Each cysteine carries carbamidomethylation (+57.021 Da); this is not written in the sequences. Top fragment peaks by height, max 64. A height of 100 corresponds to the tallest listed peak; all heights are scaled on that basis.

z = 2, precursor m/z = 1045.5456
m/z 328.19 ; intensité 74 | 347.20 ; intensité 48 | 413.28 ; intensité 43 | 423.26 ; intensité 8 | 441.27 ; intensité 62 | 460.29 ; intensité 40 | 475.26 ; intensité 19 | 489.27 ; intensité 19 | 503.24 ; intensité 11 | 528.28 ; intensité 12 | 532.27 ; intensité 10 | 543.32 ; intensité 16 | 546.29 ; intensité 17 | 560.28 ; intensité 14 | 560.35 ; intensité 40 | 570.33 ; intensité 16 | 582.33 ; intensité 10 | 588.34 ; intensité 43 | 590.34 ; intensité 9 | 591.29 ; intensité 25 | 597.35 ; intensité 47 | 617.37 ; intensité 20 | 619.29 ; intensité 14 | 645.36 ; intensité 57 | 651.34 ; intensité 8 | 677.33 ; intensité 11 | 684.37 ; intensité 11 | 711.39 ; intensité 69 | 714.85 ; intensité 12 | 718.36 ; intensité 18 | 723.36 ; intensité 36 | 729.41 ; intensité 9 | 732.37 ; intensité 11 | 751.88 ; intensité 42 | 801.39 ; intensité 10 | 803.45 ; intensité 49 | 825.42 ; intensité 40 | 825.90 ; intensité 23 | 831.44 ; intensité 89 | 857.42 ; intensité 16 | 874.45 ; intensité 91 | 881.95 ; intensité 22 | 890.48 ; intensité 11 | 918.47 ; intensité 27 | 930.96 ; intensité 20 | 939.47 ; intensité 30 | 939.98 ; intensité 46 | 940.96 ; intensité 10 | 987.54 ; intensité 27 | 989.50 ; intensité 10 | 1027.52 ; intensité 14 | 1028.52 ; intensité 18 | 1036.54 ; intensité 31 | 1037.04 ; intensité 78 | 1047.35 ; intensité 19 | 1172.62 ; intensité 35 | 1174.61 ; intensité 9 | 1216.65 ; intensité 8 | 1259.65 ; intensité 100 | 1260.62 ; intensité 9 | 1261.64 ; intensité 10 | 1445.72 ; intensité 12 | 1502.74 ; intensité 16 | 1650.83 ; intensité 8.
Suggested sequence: LVDLFGWSQGIYNHITAR
Conf.: firm
Mods: none
Molecular formula: C97H144N26O26
Calculated mass: 2089.0745 Da
Intensity explained: 81%
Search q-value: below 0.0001
Stretches of unproven order: L1-V2, Q9-G10, T16-R18
Identified fragments: b3 (328.19), y3 (347.20), a4 (413.28), b4-18 (423.26), b4 (441.27), y4 (460.29), int. VDLF (475.26), a5 (560.35), b5-18 (570.33), b5 (588.34), y5 (597.35), a6 (617.37), b6 (645.36), y6 (711.39), y12-17(2+) (714.85), y12(2+) (723.36), y13(2+) (751.88), a7 (803.45), y14(2+) (825.42), b7 (831.44), y7-17 (857.42), y7 (874.45), y15(2+) (881.95), a8 (890.48), b8 (918.47), y16-17(2+) (930.96), y16(2+) (939.47), y16(2+) 13C (939.98), y8 (987.54), y9-17 (1027.52), b9-18 (1028.52), prec-18(2+) (1036.54), prec-17(2+) (1037.04), y10 (1172.62), b11 (1216.65), y11 (1259.65), y12 (1445.72), y13 (1502.74)

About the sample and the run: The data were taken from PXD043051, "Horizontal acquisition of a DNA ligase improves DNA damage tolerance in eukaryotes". Organism: Adineta vaga. Experimental condition: material: whole animal soluble protein extract. Digested with trypsin. Source instrument: timsTOF Pro.